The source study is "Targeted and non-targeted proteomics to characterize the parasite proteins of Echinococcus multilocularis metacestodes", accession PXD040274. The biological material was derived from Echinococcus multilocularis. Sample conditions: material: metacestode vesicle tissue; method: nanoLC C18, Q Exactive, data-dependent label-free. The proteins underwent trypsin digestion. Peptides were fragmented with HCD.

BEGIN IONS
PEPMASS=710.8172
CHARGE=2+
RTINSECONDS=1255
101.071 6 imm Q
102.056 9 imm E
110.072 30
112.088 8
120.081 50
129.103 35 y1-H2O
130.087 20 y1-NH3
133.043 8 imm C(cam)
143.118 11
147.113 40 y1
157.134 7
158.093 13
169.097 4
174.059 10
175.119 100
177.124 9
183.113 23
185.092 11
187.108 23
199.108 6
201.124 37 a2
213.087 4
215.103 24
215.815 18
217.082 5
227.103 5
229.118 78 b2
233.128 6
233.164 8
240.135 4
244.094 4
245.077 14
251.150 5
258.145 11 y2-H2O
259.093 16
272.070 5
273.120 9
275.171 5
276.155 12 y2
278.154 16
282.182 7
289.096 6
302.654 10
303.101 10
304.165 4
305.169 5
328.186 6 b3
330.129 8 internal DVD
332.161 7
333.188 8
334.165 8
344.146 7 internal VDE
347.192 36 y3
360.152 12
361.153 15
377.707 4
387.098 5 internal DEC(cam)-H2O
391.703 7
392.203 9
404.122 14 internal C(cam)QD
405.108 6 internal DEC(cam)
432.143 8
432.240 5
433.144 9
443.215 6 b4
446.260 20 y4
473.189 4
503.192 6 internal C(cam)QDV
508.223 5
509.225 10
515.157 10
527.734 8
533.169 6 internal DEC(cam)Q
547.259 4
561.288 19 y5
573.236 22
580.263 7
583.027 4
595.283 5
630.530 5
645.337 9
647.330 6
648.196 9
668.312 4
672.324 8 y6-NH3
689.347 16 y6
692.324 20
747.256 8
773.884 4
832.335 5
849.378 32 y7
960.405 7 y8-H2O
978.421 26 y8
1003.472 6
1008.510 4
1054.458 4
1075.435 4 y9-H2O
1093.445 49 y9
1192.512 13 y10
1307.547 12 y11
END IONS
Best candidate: LDVDEC(cam)QDVAEK
Match confidence: confident
Chemical formula: C57H93N15O25S; Theoretical neutral mass: 1419.6188 Da; Observed mass: 1419.620 Da